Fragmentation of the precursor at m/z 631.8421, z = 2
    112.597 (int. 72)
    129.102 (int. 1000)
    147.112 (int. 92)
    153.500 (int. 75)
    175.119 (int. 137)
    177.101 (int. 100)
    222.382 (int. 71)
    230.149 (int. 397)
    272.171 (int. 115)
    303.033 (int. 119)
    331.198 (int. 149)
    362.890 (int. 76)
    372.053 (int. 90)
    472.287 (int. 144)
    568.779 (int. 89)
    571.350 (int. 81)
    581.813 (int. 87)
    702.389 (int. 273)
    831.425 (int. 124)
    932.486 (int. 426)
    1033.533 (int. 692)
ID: TKTTEMVSIPR
Assignment confidence: secure, 99%
Precursor error: -0.3 ppm | Cleavages seen: 7 of 10
Peak annotations:
- y1, 175.119
- b2, 230.149
- y2, 272.171
- b3, 331.198
- y4, 472.287
- y5, 571.350
- y6, 702.389
- y8, 932.486
- y9, 1033.533

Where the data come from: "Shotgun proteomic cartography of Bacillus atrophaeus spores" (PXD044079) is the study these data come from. The origin of the sample is Bacillus atrophaeus ATCC 9372. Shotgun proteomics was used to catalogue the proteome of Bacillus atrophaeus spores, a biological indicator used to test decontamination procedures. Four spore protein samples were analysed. Sample conditions: strain: ATCC 9372; material: spores; extract: SDS-PAGE single band, trypsin digest. Enzyme used for proteolysis: trypsin. The measurements were made on Q Exactive HF.